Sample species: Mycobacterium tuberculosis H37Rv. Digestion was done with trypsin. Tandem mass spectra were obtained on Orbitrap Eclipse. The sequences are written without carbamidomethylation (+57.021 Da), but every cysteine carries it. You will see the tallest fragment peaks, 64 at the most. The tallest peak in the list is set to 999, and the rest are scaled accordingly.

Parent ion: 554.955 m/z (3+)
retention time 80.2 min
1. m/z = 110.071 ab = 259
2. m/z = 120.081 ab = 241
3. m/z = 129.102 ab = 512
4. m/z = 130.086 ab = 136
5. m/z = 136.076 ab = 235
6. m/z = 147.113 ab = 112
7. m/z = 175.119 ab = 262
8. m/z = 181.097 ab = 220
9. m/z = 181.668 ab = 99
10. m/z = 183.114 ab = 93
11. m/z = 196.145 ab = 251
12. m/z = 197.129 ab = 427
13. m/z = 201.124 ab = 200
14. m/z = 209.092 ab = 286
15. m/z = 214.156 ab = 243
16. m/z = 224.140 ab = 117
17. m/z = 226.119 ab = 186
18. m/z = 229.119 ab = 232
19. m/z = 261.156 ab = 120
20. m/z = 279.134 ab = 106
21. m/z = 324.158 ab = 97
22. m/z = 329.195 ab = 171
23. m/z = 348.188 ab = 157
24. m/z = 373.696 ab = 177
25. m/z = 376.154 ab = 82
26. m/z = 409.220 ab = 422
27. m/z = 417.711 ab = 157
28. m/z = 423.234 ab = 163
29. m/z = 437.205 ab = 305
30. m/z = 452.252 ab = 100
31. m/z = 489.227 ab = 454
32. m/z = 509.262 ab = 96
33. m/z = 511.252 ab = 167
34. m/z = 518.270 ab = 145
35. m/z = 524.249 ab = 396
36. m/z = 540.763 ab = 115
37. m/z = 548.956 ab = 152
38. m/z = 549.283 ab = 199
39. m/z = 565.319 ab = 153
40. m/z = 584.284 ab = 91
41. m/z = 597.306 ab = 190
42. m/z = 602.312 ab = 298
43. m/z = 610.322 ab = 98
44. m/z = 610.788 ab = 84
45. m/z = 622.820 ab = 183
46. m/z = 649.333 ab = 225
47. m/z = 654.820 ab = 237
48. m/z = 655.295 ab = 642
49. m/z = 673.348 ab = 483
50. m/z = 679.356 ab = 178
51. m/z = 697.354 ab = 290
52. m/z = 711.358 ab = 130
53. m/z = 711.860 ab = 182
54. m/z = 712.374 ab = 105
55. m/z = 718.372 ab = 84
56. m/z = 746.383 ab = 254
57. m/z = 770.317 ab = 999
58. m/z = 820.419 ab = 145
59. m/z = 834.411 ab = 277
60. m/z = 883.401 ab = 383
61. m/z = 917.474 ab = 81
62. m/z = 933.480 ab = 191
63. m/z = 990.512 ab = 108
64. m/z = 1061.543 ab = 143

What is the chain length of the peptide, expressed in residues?
Peptide length = 14 residues.

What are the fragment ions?
147.113	y1 +K
261.156	y2 +N
348.188	y3 +S
511.252	y4 +Y
610.322	y5 +V
697.354	y6 +S
834.411	y7 +H
417.711	y7^2+
933.480	y8 +V
540.763	y9^2+ +M(ox)
597.306	y10^2+ +L
654.820	y11^2+ +D
711.358	y12^2+ +L
129.102	y1-H2O
130.086	y1-NH3
622.820	y11-CH4SO^2+
679.356	y12-CH4SO^2+
224.140	b2-H2O
452.252	b4-H2O
712.374	b6-H2O
518.270	b9-H2O^2+
649.333	b11-H2O^2+
214.156	a2
548.956	p-H2O^3+
549.283	p-NH3^3+
376.154	internal-DLM(ox)
423.234	internal-VHSV
437.205	internal-SVYS
110.071	H immonium
136.076	Y immonium
711.860	y12^2+ iso1

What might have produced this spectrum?
#1 QLLDLM(ox)VHSVYSNK (almost certain)

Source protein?
Chaperone protein HtpG (htpG, P9WMJ7), residues 16 to 29.

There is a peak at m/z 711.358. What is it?
The m/z 711.358 peak is y12^2+, meaning the last 12 residues (LDLMVHSVYSNK), charge 2+.

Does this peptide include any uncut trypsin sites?
It has none.

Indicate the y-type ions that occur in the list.
y1, y2, y3, y4, y5, y6, y7, y8, y9, y10, y11 and y12.